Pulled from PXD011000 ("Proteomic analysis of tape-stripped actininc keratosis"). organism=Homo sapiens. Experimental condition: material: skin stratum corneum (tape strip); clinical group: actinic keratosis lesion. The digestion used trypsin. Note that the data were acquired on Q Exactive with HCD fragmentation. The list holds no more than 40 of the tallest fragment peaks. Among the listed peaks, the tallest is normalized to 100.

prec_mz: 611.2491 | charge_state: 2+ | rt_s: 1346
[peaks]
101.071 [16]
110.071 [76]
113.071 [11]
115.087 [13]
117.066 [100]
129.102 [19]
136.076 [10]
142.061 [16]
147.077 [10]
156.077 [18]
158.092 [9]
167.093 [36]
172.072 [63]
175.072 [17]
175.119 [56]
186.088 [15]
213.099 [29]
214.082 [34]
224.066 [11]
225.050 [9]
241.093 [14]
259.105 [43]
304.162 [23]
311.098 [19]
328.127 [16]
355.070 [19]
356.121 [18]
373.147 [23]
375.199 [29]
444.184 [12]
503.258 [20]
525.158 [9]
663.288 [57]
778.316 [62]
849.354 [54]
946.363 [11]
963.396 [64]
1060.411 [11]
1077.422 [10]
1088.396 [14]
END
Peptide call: (cam)-SNNADC(cam)QAER
Certainty: 0.70
Observed mass: 1220.484 Da
Assigned peaks: a1 (117.066) | y8 (963.396) | y6 (778.316) | y5 (663.288) | y1 (175.119) | y7 (849.354) | b2 (259.105) | y3 (375.199) | y2 (304.162) | b3 (373.147) | y4 (503.258) | b3-NH3 (356.121) | immonium Q (101.071) | internal NA (186.088) | b2-H2O (241.093) | b4 (444.184) | y8-NH3 (946.363) | y9-NH3 (1060.411) | y1-NH3 (158.092)